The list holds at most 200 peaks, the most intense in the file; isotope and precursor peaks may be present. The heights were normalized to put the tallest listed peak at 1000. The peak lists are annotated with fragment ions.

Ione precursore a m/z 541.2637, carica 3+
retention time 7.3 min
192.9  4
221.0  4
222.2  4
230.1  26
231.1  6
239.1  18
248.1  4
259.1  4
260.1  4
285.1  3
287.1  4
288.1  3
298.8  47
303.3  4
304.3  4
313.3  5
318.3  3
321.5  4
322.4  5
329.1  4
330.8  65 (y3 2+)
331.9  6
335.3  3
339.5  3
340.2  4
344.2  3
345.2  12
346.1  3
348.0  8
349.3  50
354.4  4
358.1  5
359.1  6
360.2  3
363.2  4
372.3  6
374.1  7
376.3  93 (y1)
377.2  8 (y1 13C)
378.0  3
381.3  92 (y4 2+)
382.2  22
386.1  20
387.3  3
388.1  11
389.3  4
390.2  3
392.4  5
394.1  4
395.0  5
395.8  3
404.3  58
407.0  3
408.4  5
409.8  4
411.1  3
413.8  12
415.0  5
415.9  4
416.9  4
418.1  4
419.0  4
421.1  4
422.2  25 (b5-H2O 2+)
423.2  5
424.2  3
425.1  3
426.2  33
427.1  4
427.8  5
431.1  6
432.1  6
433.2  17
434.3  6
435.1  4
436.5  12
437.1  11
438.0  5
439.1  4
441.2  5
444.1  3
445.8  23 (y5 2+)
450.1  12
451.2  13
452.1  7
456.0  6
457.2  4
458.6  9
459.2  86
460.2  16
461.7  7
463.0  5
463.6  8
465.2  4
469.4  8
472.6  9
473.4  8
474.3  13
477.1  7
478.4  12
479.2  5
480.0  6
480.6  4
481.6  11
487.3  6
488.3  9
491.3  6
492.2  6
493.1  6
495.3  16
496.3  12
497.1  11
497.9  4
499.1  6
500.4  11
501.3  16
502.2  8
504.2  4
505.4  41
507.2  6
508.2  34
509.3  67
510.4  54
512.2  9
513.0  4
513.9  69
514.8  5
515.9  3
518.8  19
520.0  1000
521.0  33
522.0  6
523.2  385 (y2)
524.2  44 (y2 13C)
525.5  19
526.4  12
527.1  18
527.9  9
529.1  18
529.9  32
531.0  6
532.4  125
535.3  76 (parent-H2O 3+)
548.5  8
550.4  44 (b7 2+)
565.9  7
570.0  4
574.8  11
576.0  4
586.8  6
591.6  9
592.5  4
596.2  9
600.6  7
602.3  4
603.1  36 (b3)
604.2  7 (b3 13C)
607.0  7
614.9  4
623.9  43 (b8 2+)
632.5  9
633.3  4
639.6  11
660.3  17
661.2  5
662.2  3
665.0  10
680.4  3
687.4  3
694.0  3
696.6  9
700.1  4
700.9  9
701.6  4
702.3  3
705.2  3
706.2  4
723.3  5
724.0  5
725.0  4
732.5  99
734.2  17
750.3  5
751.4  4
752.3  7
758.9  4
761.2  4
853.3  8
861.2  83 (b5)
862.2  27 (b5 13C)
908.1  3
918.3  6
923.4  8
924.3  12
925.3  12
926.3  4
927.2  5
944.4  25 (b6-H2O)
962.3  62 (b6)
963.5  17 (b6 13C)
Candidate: [TMT6plex]-DEEEETHM[Oxidation]K[TMT6plex]
Probability correct: 99%
Elemental formula: C61[13C]8H110N14[15N]2O26S | Theoretical neutral mass: 1620.7707 Da | Precursor mass error: -0.9 ppm | Backbone bonds with an ion: 6 of 8 | From protein: Drebrin (DBN1, Q16643) | Protein's organism: Homo sapiens | Measured neutral mass: 1620.769 Da

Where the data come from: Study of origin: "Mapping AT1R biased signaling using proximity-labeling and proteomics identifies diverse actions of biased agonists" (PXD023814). organism=Homo sapiens. The sample: material: cells (streptavidin-enriched proximity-labeled proteins); genotype: doxycycline-inducible AT1R-APEX overexpression; extract: biotin-streptavidin enrichment; method: TMT multiplexed labeling, Orbitrap. Enzyme used for proteolysis: trypsin. Fragmentation method: CID. Low-resolution MS/MS; allow 0.5 m/z on fragment masses.